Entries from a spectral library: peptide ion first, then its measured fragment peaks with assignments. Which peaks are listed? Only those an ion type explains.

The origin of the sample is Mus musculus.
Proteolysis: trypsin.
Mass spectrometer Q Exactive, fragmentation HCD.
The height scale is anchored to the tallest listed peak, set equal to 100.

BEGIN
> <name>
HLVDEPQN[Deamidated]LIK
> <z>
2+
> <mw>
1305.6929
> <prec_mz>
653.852
m/z | intensità | assegnazione
:-: | :-: | :-:
110.071 | 79 | immonium H
129.102 | 100 | y1-H2O
130.086 | 13 | y1-NH3
147.112 | 21 | y1
223.155 | 73 | a2
226.118 | 6 | int. PQ
242.185 | 10 | y2-H2O
251.149 | 75 | b2
260.196 | 10 | y2
332.207 | 21 | b3-H2O
341.145 | 24 | int. PQN[Deamidated]
350.218 | 10 | b3
373.280 | 7 | y3
410.203 | 4 | b7²⁺
454.229 | 8 | int. PQN[Deamidated]L
465.244 | 7 | b4
467.716 | 3 | b8²⁺
470.188 | 2 | int. DEPQ
488.307 | 5 | y4
567.312 | 5 | int. PQN[Deamidated]LI
594.287 | 23 | b5
644.845 | 2 | precursor-H2O²⁺
713.417 | 23 | y6
824.449 | 5 | y7-H2O
842.459 | 7 | y7
916.413 | 2 | b8-H2O
934.424 | 19 | b8
957.486 | 12 | y8
1019.510 | 2 | a9
1047.509 | 9 | b9
1056.554 | 29 | y9
1169.639 | 10 | y10
END
Probability correct: 0.99